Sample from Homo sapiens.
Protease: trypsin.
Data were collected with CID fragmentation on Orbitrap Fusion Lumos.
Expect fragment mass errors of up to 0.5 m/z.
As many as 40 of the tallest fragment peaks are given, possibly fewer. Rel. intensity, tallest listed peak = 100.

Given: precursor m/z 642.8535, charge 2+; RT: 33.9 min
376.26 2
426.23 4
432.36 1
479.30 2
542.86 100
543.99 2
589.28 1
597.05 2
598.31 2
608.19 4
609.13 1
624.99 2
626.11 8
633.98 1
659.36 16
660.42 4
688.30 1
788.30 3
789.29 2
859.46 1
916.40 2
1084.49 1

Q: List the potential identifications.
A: SIPAGAEPGEK[TMT6plex] (confidence 0.99)

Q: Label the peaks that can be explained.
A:
y1: 376.26
y4: 659.36
y5: 788.30
y9(2+): 542.86
b5: 426.23
b7: 626.11
b6-H2O: 479.30
b7-H2O: 608.19
a7: 598.31
b7-H2O isotope: 609.13
y4 isotope: 660.42
y5 isotope: 789.29

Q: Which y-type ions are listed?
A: y1, y4, y5 and y9.